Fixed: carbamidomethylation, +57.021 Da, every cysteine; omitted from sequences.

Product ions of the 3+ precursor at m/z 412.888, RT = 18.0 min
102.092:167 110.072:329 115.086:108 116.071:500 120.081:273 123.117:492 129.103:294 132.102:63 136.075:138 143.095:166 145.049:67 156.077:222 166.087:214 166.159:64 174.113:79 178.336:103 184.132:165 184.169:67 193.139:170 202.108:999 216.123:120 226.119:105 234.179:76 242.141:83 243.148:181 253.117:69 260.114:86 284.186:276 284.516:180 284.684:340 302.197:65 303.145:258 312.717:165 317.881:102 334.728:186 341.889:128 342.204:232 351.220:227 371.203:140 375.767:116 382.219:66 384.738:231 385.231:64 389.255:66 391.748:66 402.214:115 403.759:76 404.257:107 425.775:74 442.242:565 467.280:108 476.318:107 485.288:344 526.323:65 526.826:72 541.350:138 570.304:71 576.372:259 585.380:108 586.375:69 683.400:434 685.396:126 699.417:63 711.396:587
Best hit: RDVAPQAPVHF (confidence 95%)
Calculated monoisotopic mass: 1235.6411 Da
Share of listed intensity explained: 17%
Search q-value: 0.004
Protein: Adenosine 5'-monophosphoramidase HINT2 (HINT2, Q9BX68)
Protein positions: 79-89
Species: Homo sapiens
Stretches of unproven order: R1-V3, P5-Q6, A7-P8
Assigned peaks:
102.092 167 unknown
110.072 329 Imm-H
115.086 108 unknown
116.071 500 unknown
120.081 273 Imm-F
123.117 492 unknown
129.103 294 unknown
132.102 63 unknown
136.075 138 unknown
143.095 166 unknown
145.049 67 unknown
156.077 222 unknown
166.087 214 y1
166.159 64 unknown
174.113 79 unknown
178.336 103 unknown
184.132 165 unknown
184.169 67 unknown
193.139 170 unknown
202.108 999 unknown
216.123 120 unknown
226.119 105 unknown
234.179 76 unknown
242.141 83 unknown
243.148 181 unknown
253.117 69 unknown
260.114 86 unknown
284.186 276 unknown
284.516 180 unknown
284.684 340 unknown
302.197 65 unknown
303.145 258 y2
312.717 165 unknown
317.881 102 unknown
334.728 186 unknown
341.889 128 unknown
342.204 232 unknown
351.220 227 unknown
371.203 140 b3
375.767 116 unknown
382.219 66 unknown
384.738 231 unknown
385.231 64 unknown
389.255 66 unknown
391.748 66 unknown
402.214 115 y3
403.759 76 unknown
404.257 107 unknown
425.775 74 unknown
442.242 565 b4
467.280 108 unknown
476.318 107 unknown
485.288 344 unknown
526.323 65 unknown
526.826 72 unknown
541.350 138 unknown
570.304 71 y5
576.372 259 unknown
585.380 108 unknown
586.375 69 unknown
683.400 434 unknown
685.396 126 unknown
699.417 63 unknown
711.396 587 unknown

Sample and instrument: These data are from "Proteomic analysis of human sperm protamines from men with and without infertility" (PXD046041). Biological source: Homo sapiens. The study assesses protamine isoforms and post-translational modifications in human sperm to find how they differ in infertile men with reduced sperm motility or low sperm count. Sperm from fertile normozoospermic men, infertile asthenozoospermic men and infertile oligoasthenoteratozoospermic men were analysed by top-down and bottom-up LC-MS. These bottom-up runs digest gel-isolated protamine bands with trypsin, chymotrypsin or elastase. The sample: material: sperm; extract: acid-extracted protamines, gel bands of protamine 1 and 2. Proteolytic enzyme: chymotrypsin. The instrument was Orbitrap Fusion Lumos.